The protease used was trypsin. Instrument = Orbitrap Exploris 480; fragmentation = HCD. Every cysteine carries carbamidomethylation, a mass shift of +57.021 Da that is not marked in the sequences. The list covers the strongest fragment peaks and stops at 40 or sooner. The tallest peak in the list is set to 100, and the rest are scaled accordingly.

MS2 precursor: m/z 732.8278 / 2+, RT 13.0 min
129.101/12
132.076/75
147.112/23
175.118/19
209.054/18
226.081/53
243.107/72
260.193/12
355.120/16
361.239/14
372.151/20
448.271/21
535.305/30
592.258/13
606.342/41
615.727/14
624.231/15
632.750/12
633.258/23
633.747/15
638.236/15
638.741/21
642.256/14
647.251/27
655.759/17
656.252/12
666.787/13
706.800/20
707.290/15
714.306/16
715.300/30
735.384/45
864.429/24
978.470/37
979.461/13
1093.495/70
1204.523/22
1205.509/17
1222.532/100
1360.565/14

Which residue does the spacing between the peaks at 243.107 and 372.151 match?
Taking the difference yields 129.044, in agreement with glutamate (E), residue mass 129.043.

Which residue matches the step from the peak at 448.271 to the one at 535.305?
Observed 87.034, residue mass 87.032, matched to serine (S).

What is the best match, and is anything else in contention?
NQEDNEEASSTLK, probability 99%

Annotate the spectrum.
m/z 129.101: y1-H2O
m/z 147.112: y1
m/z 226.081: b2-NH3
m/z 243.107: b2
m/z 260.193: y2
m/z 355.120: b3-NH3
m/z 361.239: y3
m/z 372.151: b3
m/z 448.271: y4
m/z 535.305: y5
m/z 606.342: y6
m/z 666.787: y12-H2O++
m/z 735.384: y7
m/z 864.429: y8
m/z 978.470: y9
m/z 1093.495: y10
m/z 1204.523: y11-H2O
m/z 1205.509: y11-NH3
m/z 1222.532: y11

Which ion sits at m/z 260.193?
The peak at m/z 260.193 is assigned to y2, which represents the last 2 residues (LK), charge 1+.

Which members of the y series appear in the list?
y1, y2, y3, y4, y5, y6, y7, y8, y9, y10 and y11.